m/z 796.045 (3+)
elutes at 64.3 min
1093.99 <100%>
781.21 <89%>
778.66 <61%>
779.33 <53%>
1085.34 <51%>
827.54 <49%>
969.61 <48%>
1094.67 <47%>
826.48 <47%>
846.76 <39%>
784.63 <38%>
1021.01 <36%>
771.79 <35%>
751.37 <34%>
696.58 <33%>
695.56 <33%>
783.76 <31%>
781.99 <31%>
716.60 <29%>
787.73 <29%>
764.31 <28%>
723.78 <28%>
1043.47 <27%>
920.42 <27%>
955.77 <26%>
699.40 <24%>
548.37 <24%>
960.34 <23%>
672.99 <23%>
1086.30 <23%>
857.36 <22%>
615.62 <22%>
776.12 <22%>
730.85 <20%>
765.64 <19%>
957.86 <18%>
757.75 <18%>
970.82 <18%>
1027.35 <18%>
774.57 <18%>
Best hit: VTFGIRPEDVDDSEMFVNTSK - near certain
Molecular formula: C103H160N26O37S
Calculated monoisotopic mass: 2385.1158 Da
Intensity explained: 39%
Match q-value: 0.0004
Species: Butyrivibrio fibrisolvens
Order not shown by the fragments: V1-T2, F3-R6, E8-D11, N18-K21
Peak labels: y5 = 548.37; b11²⁺ = 615.62; b12²⁺ = 672.99; y6 = 695.56; b13²⁺ = 716.60; b7 = 771.79; b14²⁺ = 781.21; y7 = 826.48; b15²⁺ = 846.76; y15²⁺ = 857.36; y8 = 955.77; b17²⁺ = 969.61; y19²⁺ = 1093.99

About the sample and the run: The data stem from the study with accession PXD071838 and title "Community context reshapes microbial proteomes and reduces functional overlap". enzyme=trypsin. Dissociation method: CID. Expect fragment mass errors of up to 0.5 m/z.